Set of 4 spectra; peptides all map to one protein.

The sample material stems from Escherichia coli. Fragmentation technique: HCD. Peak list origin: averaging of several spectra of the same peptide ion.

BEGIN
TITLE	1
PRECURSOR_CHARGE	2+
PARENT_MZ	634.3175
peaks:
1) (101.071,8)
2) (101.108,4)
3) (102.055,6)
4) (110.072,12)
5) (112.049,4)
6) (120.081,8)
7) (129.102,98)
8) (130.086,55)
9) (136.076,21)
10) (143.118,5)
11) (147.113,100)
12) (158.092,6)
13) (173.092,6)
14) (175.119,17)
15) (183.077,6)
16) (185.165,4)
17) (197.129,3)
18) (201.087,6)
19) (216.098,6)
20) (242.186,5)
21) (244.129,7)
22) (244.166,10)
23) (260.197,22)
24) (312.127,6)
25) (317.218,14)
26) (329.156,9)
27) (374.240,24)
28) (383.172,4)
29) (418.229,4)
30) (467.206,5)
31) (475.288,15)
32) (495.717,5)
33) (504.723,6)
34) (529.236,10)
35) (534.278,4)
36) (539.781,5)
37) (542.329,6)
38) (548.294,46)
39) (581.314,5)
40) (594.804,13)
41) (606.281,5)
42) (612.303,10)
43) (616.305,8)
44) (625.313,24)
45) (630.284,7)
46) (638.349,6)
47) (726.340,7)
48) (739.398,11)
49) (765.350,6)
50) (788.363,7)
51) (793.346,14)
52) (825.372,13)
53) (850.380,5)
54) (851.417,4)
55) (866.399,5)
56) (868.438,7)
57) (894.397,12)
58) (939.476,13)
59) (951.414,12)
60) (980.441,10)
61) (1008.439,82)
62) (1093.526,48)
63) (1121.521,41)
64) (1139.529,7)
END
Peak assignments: y1 147.113, y2 260.197, y3 317.218, y4 374.240, y5 475.288, y6 638.349, y7 739.398, y8 868.438, y9 939.476, y10++ 548.294, b3 329.156, b5 529.236, b6 630.284, b7 793.346, b8 894.397, b9 951.414, b10 1008.439, b10++ 504.723, b11 1121.521, y1-H2O 129.102, y1-NH3 130.086, y2-H2O 242.186, y8-NH3 851.417, y10-NH3++ 539.781, b3-NH3 312.127, b9-H2O++ 467.206, b10-H2O++ 495.717, a7 765.350, a8 866.399, a10 980.441, a11 1093.526, precursor-H2O++ 625.313, internal-AE-CO 173.092, internal-AE-H2O 183.077, internal-AE 201.087, internal-TGG 216.098, imm K 101.108, imm E 102.055, imm Y 136.076
Peptide call: GDRAETYTGGLK - near certain, 99%

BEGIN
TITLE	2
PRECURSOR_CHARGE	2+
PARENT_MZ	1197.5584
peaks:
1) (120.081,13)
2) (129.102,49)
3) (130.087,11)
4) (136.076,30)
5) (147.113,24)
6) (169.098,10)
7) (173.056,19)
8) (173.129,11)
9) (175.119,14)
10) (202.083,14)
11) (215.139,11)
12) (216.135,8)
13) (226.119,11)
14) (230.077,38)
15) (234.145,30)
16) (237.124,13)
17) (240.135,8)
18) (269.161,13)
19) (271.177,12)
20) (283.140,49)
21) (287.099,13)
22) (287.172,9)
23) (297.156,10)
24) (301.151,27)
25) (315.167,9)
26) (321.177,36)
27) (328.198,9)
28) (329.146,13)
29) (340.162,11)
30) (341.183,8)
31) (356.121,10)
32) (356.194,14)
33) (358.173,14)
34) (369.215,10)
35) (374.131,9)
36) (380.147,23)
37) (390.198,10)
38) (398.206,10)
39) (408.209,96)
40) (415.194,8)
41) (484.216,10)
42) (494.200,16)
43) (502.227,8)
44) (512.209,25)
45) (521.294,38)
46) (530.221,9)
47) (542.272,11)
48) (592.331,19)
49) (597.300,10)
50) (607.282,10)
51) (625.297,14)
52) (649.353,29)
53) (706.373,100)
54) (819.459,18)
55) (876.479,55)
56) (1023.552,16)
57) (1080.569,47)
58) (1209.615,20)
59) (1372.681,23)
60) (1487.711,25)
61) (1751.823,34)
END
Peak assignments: y1 147.113, y2 234.145, y3 321.177, y4 408.209, y5 521.294, y6 592.331, y7 649.353, y8 706.373, y9 819.459, y10 876.479, y11 1023.552, y12 1080.569, y13 1209.615, y14 1372.681, y15 1487.711, y17 1751.823, b2 173.056, b3 230.077, b4 329.146, b7 530.221, y1-H2O 129.102, y1-NH3 130.087, y2-H2O 216.135, y4-H2O 390.198, b7-H2O 512.209, b8-H2O 625.297, a3 202.083, a4 301.151, a7 502.227, internal-IT 215.139, internal-GGSI 315.167, internal-TYD 380.147, imm F 120.081, imm Y 136.076
Peptide call: GDGVGGSITYDYEGFGIGGAISSSK - near certain, 99%

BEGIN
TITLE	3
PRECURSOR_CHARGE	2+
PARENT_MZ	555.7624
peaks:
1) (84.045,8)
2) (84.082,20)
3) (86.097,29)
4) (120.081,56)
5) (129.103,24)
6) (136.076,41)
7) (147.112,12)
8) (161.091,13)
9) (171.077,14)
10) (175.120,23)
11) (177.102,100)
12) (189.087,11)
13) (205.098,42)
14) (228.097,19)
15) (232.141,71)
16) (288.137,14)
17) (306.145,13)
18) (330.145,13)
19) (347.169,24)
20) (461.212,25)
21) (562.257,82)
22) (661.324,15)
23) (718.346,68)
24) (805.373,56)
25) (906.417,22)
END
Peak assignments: y1 175.120, y2 232.141, y3 347.169, y4 461.212, y5 562.257, y6 661.324, y7 718.346, y8 805.373, y9 906.417, b2 205.098, b3 306.145, y3-NH3 330.145, b3-H2O 288.137, a2 177.102, internal-TS-CO 161.091, internal-TS-H2O 171.077, internal-TS 189.087, imm F 120.081
Peptide call: GFTSGVTNN[Deamidated]GR - near certain, 99%

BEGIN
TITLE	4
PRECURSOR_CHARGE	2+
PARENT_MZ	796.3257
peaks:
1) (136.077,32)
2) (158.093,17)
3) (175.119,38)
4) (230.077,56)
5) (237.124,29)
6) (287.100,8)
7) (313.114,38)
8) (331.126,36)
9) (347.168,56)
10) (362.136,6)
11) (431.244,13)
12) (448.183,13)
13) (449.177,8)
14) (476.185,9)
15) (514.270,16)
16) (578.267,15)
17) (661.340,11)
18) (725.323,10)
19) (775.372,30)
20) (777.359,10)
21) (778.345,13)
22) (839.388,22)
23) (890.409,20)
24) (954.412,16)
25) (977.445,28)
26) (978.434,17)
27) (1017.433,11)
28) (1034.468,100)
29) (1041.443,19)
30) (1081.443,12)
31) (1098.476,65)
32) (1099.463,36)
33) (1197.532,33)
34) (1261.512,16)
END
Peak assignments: y1 175.119, y3 431.244, y4 578.267, y5 725.323, y6 839.388, y7 954.412, y8 1041.443, y9 1098.476, y10 1261.512, b3 230.077, b4 331.126, y1-NH3 158.093, y4-CH4SO 514.270, y5-CH4SO 661.340, y7-CH4SO 890.409, y8-CH4SO 977.445, y9-CH4SO 1034.468, y9-NH3 1081.443, y10-CH4SO 1197.532, b4-H2O 313.114, b5-H2O 476.185, imm Y 136.077, y8-CH4SO 13C 978.434, y9 13C 1099.463
Peptide call: GGDTYGSDNFM[Oxidation]QQR - near certain, 99%

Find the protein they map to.
Outer membrane porin C (ompC, P06996).

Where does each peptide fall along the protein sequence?
GGDTYGSDNFMQQR (132-145), GFTSGVTNNGR (181-191), GDGVGGSITYDYEGFGIGGAISSSK (198-222), GDRAETYTGGLK (236-247).

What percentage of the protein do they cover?
62 of 367 residues (17%).